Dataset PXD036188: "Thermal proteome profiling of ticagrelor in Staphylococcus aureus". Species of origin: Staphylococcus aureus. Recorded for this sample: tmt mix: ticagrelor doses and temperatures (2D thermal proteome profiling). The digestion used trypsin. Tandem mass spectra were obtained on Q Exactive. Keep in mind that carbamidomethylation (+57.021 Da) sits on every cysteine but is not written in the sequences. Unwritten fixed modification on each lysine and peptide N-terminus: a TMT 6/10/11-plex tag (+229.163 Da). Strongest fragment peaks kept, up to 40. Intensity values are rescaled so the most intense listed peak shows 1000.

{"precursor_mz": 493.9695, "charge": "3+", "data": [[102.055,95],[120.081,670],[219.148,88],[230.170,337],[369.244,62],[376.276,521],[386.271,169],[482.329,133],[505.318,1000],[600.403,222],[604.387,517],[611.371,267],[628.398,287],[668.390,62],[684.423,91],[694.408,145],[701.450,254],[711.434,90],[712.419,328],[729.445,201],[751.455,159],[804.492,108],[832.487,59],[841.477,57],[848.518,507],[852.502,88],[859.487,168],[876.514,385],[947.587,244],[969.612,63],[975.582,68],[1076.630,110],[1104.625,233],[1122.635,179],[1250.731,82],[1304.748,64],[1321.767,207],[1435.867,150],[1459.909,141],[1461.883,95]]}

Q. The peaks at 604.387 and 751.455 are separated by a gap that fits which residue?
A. Between the peaks lies a gap of 147.068, matching phenylalanine (F), for which the residue mass is 147.068.

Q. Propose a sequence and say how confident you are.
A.
- RLETFVEK [0.99]

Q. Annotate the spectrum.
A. 505.318 y2; 120.081 Imm-F; 376.276 y1; 604.387 y3; 848.518 a5; 876.514 b5; 230.170 tag ion; 712.419 b4-NH3; 628.398 b3; 611.371 b3-NH3; 701.450 a4; 947.587 a6; 1104.625 b7; 600.403 a3; 729.445 b4; 386.271 b1; 859.487 b5-NH3; 751.455 y4; 482.329 b2-NH3; 1076.630 a7; 102.055 Imm-E; 711.434 b4-H2O; 852.502 y5; 975.582 b6

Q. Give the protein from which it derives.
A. ABC transporter ATP-binding protein (D7S40_12350, A0A641A6Z3), residues 275 to 282; the same sequence is also encoded elsewhere (other genes: 11).

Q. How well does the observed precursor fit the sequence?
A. Theoretical m/z 493.9694; mass error +0.3 ppm.